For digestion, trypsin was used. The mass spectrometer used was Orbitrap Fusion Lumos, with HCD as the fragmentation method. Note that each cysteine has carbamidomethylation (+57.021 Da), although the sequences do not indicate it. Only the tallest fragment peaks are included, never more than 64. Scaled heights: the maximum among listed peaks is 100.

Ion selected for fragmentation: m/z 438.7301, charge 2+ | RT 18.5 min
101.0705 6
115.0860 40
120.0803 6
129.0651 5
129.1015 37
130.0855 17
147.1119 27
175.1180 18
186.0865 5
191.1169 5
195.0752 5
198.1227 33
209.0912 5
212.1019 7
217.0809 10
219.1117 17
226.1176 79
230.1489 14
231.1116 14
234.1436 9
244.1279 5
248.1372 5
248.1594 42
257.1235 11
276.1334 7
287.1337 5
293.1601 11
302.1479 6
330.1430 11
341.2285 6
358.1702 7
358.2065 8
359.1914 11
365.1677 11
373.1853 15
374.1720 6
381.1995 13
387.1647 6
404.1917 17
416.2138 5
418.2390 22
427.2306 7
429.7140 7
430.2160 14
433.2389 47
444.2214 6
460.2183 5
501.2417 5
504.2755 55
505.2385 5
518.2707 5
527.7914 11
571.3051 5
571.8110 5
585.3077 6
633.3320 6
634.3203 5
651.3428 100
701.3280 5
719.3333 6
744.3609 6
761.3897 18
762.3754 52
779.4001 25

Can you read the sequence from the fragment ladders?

Charge 2+ and m/z 438.7301 put the neutral mass of the precursor at 875.446 Da.

The y-ion series, read from the C-terminus, with a start of 19.018 (water plus a proton):
y1 147.1119: +128.0941 = K
y2 248.1594: +101.0475 = T
y4 433.2389: +185.0795 = possibly A + N, or G + Q (order not shown)
y5 504.2755: +71.0366 = A
y6 651.3428: +147.0673 = F
y7 779.4001: +128.0573 = Q
Last y -> MH+ (whole peptide): 97.05 = P

b ladder (N-terminus first), start = proton (1.007):
b2 226.1176: +225.1103 = possibly P + Q (order not shown)
b3 373.1853: +147.0677 = F
b4 444.2214: +71.0361 = A
b5 501.2417: +57.0203 = G
Remaining mass between the last b ion and MH+ - H2O: 357.20 = a stretch of undetermined residues

From b 501.2417, y 248.1594 and the neutral mass: 128.06 = Q

The spectrum is assigned to PQFAGQTK, calculated mass 875.450 Da.

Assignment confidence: high, 99%
Marked peaks: Q immonium = 101.0705; F immonium = 120.0803; internal AG = 129.0651; y1-H2O = 129.1015; y1-NH3 = 130.0855; y1 = 147.1119; internal GQ = 186.0865; internal FA-CO = 191.1169; a2 = 198.1227; b2-NH3 = 209.0912; internal FA = 219.1117; b2 = 226.1176; y2-H2O = 230.1489; y5-NH3++ = 244.1279; internal QF-CO = 248.1372; y2 = 248.1594; internal AGQ = 257.1235; internal QF = 276.1334; internal GQT = 287.1337; internal AGQT = 358.1702; y3-H2O = 358.2065; y3-NH3 = 359.1914; b3 = 373.1853; y7-H2O++ = 381.1995; internal QFAG = 404.1917; y4-NH3 = 416.2138; prec-NH3++ = 430.2160; y4 = 433.2389; b4 = 444.2214; b5 = 501.2417; y5 = 504.2755; y6-H2O = 633.3320; y6-NH3 = 634.3203; y6 = 651.3428; y7-H2O = 761.3897; y7-NH3 = 762.3754; y7 = 779.4001